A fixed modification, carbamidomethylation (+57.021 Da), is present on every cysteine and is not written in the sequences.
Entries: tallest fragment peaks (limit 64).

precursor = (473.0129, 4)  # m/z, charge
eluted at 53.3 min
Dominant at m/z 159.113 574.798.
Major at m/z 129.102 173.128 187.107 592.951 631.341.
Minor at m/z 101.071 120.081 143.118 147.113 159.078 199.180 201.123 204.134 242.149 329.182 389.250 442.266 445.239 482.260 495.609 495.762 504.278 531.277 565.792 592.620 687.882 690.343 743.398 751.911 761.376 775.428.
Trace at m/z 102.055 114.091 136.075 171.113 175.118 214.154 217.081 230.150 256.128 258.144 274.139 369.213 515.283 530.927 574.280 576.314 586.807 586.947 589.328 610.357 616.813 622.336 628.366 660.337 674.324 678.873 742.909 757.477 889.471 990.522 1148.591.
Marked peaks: 147.113 is y1, 204.134 is y2, 389.250 is y4, 504.278 is y5, 690.343 is y7, 761.376 is y8, 889.471 is y9, 445.239 is y9++, 990.522 is y10, 495.762 is y10++, 531.277 is y11++, 1148.591 is y12, 574.798 is y12++, 631.341 is y13++, 687.882 is y14++, 751.911 is y15++, 187.107 is b2, 274.139 is b3, 515.283 is b5, 628.366 is b6, 129.102 is y1-H2O, 565.792 is y12-H2O++, 622.336 is y13-H2O++, 678.873 is y14-H2O++, 742.909 is y15-H2O++, 743.398 is y15-NH3++, 256.128 is b3-H2O, 369.213 is b4-H2O, 610.357 is b6-H2O, 159.113 is a2, 159.078 is internal SA, 173.128 is internal SL-CO, 201.123 is internal SL, 214.154 is internal LQ-CO, 230.150 is internal TK, 242.149 is internal LQ, 329.182 is internal SLQ, 442.266 is internal SLQL, 101.071 is imm(Q)
Interpretation: SVSLQLISATKADAN[Deamidated]GKGK (confidence 98%)
Share of listed intensity explained: 79%; Bond coverage: 15 of 18; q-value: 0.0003; Residues whose order the peaks leave open: S1-V2, D13-A14, G16-K17

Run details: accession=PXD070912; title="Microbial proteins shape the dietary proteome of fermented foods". Bead-beating lysis in 5% SDS, S-Trap digestion with trypsin, 1 µg peptides on 75 cm PepMap C18 nanoLC, 140 min gradient, Orbitrap Exploris 480 DDA top-15. Sample conditions: material: tempeh; extract: SDS lysate, S-Trap tryptic peptides. The digest was prepared with trypsin. Fragmentation by HCD; spectra measured on Orbitrap Exploris 480.